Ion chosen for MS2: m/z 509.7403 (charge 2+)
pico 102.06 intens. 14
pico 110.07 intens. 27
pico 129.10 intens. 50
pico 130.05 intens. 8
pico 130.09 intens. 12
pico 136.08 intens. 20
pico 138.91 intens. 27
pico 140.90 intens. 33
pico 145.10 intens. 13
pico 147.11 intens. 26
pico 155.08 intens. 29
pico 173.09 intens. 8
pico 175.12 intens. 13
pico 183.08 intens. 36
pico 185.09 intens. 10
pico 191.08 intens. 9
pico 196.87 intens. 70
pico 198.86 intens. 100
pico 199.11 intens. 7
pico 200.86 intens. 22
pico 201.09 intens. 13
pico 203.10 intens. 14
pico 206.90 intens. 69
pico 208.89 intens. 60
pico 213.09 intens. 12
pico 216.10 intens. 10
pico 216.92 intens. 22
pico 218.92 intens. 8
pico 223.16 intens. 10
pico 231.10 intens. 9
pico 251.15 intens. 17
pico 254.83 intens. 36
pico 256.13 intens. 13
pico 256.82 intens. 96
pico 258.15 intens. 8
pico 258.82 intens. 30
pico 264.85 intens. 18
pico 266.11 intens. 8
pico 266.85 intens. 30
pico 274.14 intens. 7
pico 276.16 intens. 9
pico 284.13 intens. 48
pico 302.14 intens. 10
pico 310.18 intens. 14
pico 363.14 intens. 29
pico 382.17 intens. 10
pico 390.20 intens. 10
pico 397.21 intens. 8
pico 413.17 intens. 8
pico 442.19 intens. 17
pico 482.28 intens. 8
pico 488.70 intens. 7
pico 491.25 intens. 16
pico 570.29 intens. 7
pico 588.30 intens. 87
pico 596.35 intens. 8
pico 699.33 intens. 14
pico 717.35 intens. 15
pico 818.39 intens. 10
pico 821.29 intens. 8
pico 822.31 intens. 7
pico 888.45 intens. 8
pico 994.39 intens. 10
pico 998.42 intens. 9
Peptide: (+42.01)-SATEPTNEK
Confidence: firm, 99%
Also possible: nothing close
Calculated mass: 1017.4615 Da; Precursor error: +4.5 ppm; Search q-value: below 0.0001; From protein: Plasma membrane ATPase 1 (PMA1, P28877); Protein positions: 2-10; Protein's organism: Candida albicans; Neutral mass: 1017.466 Da; Order taken from the database: none
Ions assigned:
147.11	y1 +K
276.16	y2 +E
390.20	y3 +N
491.25	y4 +T
588.30	y5 +P
717.35	y6 +E
818.39	y7 +T
130.05	b1 +(+42.01)-S
201.09	b2 +A
302.14	b3 +T
129.10	y1-H2O
130.09	y1-NH3
258.15	y2-H2O
570.29	y5-H2O
699.33	y6-H2O
183.08	b2-H2O
284.13	b3-H2O
413.17	b4-H2O
102.06	a1
173.09	a2
274.14	a3
442.19	int EPTN

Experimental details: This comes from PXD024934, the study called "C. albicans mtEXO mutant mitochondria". This one is from Candida albicans. The sample: material: isolated mitochondria; extract: FASP trypsin digest. Digestion was done with trypsin. Tandem mass spectra were obtained on LTQ Orbitrap Elite by means of HCD fragmentation.